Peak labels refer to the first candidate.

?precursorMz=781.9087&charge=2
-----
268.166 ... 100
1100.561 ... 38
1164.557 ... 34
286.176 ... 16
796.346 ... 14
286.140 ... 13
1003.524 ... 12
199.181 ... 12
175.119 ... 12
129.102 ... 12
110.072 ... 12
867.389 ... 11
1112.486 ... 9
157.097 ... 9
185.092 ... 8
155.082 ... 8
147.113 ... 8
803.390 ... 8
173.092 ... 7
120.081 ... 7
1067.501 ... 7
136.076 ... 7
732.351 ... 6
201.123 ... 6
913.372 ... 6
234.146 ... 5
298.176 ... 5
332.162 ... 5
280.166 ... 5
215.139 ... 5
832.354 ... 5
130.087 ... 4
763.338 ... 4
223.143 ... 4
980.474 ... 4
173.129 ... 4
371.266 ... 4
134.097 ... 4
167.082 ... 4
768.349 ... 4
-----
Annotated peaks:
* 129.102 = y1-H2O+
* 130.087 = y1-NH3+
* 147.113 = y1+
* 155.082 = b2-H2O+
* 157.097 = internal-PS-CO
* 167.082 = internal-PS-H2O
* 173.092 = b2+
* 173.129 = internal-SL-CO
* 185.092 = internal-PS
* 201.123 = internal-SL
* 215.139 = internal-TL
* 234.146 = y2+
* 268.166 = b3-H2O+
* 280.166 = internal-LPS-H2O
* 286.176 = b3+
* 298.176 = internal-LPS
* 732.351 = y7-CH4SO+
* 796.346 = y7+
* 803.390 = y8-CH4SO+
* 867.389 = y8+
* 980.474 = y9+
* 1067.501 = y10+
* 1100.561 = y11-CH4SO+
* 1164.557 = y11+
Top candidate: ATLLPSLASNM[Oxidation]DVSK
ID confidence: 99%
Monoisotopic mass: 1561.8022 Da
Precursor mass error: +0.4 ppm
Explained intensity: 73%
Backbone bonds with an ion: 9 of 14
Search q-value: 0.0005
Measured neutral mass: 1561.803 Da

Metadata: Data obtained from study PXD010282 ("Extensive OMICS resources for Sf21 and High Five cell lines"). The study's record names Spodoptera frugiperda and Trichoplusia ni. Conditions of this sample: strain: Sf21; material: cells; extract: tryptic peptides, high pH reversed-phase prefractionated; method: MaxQuant Andromeda peak list, HCD FTMS. Protein cleavage by trypsin. Charge deconvolution was applied to those fragments whose charge was readable.